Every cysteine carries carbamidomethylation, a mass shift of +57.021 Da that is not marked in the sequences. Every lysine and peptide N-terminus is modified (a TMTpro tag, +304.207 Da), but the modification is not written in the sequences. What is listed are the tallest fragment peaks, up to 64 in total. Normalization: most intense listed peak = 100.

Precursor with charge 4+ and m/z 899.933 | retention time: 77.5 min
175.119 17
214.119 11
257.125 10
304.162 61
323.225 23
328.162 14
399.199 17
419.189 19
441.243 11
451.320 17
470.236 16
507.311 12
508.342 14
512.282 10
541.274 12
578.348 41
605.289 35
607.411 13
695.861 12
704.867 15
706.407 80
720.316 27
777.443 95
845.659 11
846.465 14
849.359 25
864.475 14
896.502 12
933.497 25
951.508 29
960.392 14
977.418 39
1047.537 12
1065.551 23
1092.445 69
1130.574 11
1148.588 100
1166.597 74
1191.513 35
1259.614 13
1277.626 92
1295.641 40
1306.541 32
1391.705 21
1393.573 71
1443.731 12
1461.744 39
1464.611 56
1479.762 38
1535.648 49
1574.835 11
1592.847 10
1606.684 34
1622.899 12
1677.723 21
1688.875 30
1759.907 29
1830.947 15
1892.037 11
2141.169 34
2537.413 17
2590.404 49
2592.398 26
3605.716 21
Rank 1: TTAQASSNTELALGGAAAAAAASDVDQEDSVDER, probability 0.99
Mods: only the fixed ones | Elemental formula: C139[13C]7H239N41[15N]2O62 | Calculated monoisotopic mass: 3595.7046 Da | Backbone bonds with an ion: 26 of 33 | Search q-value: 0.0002 | Precursor neutral mass: 3595.703 Da | Order taken from the database: T1-T2, L11-A12, G14-A18, S30-V31
Matched peaks: 175.119 y1, 214.119 int AAA, 257.125 int GGAA, 304.162 y2, 419.189 y3, 507.311 b2, 578.348 b3, 605.289 y5, 706.407 b4, 720.316 y6, 777.443 b5, 846.465 b6-H2O, 849.359 y7, 864.475 b6, 933.497 b7-H2O, 951.508 b7, 960.392 y8-NH3, 977.418 y8, 1047.537 b8-H2O, 1065.551 b8, 1092.445 y9, 1148.588 b9-H2O, 1166.597 b9, 1191.513 y10, 1277.626 b10-H2O, 1295.641 b10, 1306.541 y11, 1391.705 b11-NH3, 1393.573 y12, 1461.744 b12-H2O, 1464.611 y13, 1479.762 b12, 1535.648 y14, 1574.835 b13-H2O, 1592.847 b13, 1606.684 y15, 1677.723 y16, 1688.875 b15-H2O, 1759.907 b16-H2O, 1830.947 b17-H2O

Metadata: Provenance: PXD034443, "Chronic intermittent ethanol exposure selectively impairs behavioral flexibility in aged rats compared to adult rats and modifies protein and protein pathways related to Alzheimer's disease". The sample was taken from Rattus norvegicus. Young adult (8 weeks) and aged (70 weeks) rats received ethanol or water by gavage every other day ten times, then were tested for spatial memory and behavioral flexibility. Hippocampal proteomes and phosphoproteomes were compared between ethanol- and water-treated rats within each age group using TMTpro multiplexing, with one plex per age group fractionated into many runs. Conditions of this sample: material: hippocampus; time: aged (70 weeks old at start); tmt mix: ethanol gavage and water gavage rats; fraction: 9. The protease here was trypsin. Which instrument? Q Exactive HF.